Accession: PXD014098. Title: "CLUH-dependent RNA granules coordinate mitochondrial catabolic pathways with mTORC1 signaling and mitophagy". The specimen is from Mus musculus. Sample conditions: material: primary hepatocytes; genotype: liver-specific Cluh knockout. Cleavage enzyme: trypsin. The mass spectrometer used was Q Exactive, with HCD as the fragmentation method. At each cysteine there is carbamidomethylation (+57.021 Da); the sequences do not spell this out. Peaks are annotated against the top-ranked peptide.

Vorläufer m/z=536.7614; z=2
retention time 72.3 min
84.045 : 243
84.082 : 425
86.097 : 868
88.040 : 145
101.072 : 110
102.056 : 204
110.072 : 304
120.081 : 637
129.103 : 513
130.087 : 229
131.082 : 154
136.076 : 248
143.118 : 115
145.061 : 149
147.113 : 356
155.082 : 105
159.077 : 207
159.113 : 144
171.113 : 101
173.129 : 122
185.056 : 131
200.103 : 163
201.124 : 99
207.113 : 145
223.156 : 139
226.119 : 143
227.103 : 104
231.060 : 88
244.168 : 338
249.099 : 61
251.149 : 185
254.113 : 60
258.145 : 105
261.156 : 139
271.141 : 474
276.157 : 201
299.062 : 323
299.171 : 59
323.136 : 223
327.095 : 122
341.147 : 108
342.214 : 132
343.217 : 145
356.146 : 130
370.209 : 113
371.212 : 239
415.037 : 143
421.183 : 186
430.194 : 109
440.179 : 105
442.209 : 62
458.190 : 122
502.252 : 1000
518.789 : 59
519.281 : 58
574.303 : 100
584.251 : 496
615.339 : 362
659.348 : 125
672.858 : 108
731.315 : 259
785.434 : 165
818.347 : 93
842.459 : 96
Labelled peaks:
147.11 y1 +K
276.16 y2 +E
502.25 y4 +PE
615.34 y5 +I
785.43 y7 +GL
842.46 y8 +G
231.06 b2 +DN(deam)
458.19 b5 +GGL
129.10 y1-H2O
130.09 y1-NH3
258.15 y2-H2O
299.17 y5-H2O^2+
327.10 b4-H2O
440.18 b5-H2O
88.04 a1
430.19 a5
356.15 PEE internal
84.05 immonium E-H2O
84.08 immonium K-NH3
86.10 immonium L/I
102.06 immonium E
Sequences that fit: {"DN(deam)GGLIPEEK": "99%"}
Precursor error: -0.2 ppm; Explained intensity: 43%; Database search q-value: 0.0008; Residues the ladder does not order: D1-N2, G4-L5, P7-E8